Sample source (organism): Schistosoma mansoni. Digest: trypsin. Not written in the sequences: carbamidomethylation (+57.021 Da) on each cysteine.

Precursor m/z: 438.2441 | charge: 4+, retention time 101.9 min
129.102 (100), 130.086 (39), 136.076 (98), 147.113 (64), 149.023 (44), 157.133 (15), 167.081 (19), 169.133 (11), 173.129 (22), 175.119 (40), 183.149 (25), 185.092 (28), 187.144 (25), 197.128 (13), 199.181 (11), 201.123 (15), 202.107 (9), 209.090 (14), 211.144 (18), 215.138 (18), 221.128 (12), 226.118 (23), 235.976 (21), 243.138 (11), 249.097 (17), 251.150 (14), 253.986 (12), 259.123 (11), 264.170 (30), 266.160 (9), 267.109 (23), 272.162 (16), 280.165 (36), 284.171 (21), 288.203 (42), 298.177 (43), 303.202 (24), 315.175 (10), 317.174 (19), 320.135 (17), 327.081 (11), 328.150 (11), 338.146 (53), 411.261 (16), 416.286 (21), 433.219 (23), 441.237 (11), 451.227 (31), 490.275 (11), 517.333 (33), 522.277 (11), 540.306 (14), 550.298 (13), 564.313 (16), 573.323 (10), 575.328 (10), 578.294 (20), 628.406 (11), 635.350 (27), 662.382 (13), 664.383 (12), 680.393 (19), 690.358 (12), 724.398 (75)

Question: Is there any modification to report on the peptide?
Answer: No modifications to list.

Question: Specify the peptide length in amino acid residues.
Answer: Length: 15 residues.

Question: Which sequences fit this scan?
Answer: PSILELMNKPTELHK
Confidence: confident

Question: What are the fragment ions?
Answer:
147.11  y1
284.17  y2
724.40  y6
185.09  b2
298.18  b3
411.26  b4
540.31  b5
129.10  y1-18
130.09  y1-17
266.16  y2-18
167.08  b2-18
280.17  b3-18
328.15  int. PTE
441.24  int. PTEL
578.29  int. PTELH

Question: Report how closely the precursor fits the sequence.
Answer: By calculation the m/z is 438.2446, which means an error of -1.3 ppm.